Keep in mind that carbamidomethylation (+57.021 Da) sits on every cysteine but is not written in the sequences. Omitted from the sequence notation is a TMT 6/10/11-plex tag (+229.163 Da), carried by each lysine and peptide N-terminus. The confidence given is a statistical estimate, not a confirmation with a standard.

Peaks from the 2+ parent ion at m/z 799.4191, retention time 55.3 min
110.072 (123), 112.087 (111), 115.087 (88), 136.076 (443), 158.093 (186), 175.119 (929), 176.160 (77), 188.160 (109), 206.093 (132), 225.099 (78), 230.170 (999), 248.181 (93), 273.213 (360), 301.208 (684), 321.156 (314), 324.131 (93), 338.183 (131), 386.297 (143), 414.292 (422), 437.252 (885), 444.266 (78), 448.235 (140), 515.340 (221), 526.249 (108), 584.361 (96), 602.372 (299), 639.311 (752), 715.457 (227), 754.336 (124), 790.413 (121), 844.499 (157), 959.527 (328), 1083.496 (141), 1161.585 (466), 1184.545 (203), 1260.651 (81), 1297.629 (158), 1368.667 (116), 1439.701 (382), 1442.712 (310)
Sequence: ALTSIEDSDVYR [0.99]
PTMs: only the fixed ones; Calculated monoisotopic mass: 1596.8198 Da; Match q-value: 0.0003; Precursor neutral mass: 1596.824 Da; Residues whose order the peaks leave open: S8-D9
Assignments: 112.087 is imm(R-NH3), 136.076 is imm(Y), 158.093 is y1-NH3, 175.119 is y1, 230.170 is intact tag, 273.213 is a1, 301.208 is b1, 321.156 is y2-NH3, 338.183 is y2, 386.297 is a2, 414.292 is b2, 437.252 is y3, 515.340 is b3, 584.361 is b4-H2O, 602.372 is b4, 639.311 is y5, 715.457 is b5, 754.336 is y6, 790.413 is p-H2O²⁺, 844.499 is b6, 959.527 is b7, 1083.496 is y9, 1161.585 is b9, 1184.545 is y10, 1260.651 is b10, 1297.629 is y11

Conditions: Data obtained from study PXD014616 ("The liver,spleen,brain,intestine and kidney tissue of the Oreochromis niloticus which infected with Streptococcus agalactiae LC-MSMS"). The material is from Oreochromis niloticus niloticus. Sample details: fraction: 5. Protein digestion was performed with trypsin. MS/MS on Q Exactive, fragmentation by HCD.